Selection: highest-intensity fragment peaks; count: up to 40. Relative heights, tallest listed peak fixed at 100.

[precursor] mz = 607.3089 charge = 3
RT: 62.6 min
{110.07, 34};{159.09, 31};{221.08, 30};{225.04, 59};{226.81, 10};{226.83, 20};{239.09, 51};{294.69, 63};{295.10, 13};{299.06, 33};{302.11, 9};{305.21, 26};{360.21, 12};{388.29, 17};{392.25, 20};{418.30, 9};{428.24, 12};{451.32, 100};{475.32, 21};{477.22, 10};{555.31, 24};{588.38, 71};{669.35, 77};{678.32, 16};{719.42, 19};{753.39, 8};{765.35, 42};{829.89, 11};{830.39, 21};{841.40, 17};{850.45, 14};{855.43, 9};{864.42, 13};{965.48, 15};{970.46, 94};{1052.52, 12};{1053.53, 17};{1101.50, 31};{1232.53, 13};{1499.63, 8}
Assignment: [+304.2071]-SYNWDMMHK[+304.2071] - 0.99
Mods: a TMTpro tag on the N-terminus and a TMTpro tag on K9
Backbone bonds with an ion: 8 of 8
Residues the ladder does not order: none
Matched peaks:
451.32: y1
588.38: y2
294.69: y2++
719.42: y3
360.21: y3++
850.45: y4
965.48: y5
392.25: b1
555.31: b2
669.35: b3
855.43: b4
970.46: b5
1101.50: b6
1232.53: b7
302.11: int(WD)
110.07: immonium H
159.09: immonium W
305.21: tag ion

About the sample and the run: Digest: trypsin. For these measurements the instrument was Orbitrap Fusion Lumos.